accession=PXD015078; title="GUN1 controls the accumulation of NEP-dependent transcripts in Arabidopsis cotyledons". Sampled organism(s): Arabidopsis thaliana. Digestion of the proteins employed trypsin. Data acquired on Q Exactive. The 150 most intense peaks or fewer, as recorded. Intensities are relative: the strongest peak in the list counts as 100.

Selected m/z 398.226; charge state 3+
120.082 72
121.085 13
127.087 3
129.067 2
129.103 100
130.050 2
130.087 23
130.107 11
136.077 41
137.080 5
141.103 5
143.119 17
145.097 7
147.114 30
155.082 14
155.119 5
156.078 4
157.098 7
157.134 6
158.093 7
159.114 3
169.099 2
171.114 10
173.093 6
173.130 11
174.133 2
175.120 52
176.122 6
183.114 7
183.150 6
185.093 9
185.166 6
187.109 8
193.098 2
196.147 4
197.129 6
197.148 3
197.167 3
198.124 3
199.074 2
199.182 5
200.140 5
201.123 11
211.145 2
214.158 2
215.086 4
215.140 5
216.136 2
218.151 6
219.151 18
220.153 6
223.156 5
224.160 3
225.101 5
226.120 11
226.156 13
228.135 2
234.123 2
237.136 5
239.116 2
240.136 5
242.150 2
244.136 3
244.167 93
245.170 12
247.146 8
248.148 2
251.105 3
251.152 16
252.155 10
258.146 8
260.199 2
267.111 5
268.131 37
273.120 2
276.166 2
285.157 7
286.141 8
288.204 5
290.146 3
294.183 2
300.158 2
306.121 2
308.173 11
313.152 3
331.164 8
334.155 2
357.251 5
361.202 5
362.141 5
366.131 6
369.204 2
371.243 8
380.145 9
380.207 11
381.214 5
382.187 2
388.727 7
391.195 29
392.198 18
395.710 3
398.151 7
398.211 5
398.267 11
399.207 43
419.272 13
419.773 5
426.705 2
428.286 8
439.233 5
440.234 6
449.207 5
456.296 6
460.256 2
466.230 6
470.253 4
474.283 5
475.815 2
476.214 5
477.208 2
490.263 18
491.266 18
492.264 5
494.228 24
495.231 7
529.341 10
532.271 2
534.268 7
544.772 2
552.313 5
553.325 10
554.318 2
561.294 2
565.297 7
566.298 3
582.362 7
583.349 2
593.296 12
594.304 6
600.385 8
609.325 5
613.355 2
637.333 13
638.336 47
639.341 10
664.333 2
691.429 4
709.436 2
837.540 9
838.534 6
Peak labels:
y1-18	129.103
y1-17	130.087
y1-18 M+1	130.107
immonium Y	136.077
immonium Y M+1	137.080
y1	147.114
b2-18	198.124
b2	216.136
y2-18	226.156
y2	244.167
y2 M+1	245.170
b3-18	313.152
b3	331.164
y3	357.251
internal SDY	366.131
y4	428.286
internal DYVA	449.207
a4	466.230
b4-18	476.214
b4	494.228
b4 M+1	495.231
y5	529.341
y6-18	582.362
y6-17	583.349
b5	593.296
b5 M+1	594.304
b6	664.333
Peptide call: KSDYVATAIPK
Reliability: 0.99
Modified residues: none
Cleavages seen: 9 of 10
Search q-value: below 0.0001
Measured neutral mass: 1191.656 Da